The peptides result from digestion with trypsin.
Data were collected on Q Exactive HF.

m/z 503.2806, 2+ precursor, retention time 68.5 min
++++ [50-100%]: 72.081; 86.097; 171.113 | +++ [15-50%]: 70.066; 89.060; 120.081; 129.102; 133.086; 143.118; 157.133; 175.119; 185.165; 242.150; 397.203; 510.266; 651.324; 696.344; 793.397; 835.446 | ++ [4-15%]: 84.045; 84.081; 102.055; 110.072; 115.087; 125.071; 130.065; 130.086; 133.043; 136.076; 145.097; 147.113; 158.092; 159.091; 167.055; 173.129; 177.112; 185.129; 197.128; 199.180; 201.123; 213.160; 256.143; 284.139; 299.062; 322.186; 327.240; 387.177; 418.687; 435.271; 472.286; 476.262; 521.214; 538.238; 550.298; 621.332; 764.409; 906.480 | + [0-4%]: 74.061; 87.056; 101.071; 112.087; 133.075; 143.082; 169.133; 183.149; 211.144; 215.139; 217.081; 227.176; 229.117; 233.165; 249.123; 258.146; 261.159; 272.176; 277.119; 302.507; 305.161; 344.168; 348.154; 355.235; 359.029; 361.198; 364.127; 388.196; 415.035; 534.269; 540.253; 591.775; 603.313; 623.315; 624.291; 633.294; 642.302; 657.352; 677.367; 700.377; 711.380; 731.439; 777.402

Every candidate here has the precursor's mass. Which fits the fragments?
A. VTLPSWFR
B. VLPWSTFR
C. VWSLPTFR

Answer: B (VLPWSTFR). For the b and y ions, the match counts are 4 for A, 8 for B and 3 for C.

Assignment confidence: almost certain
Labelled peaks: 86.097 is immonium L/I, 72.081 is immonium V, 120.081 is immonium F, 70.066 is immonium P, 185.165 is a2+, 397.203 is y6++, 175.119 is y1+, 510.266 is y4+, 793.397 is y6+, 696.344 is y5+, 159.091 is immonium W, 906.480 is y7+, 213.160 is b2+, 322.186 is y2+, 158.092 is y1-NH3+, 74.061 is immonium T, 112.087 is immonium R-NH3, 388.196 is y6-H2O++, 305.161 is y2-NH3+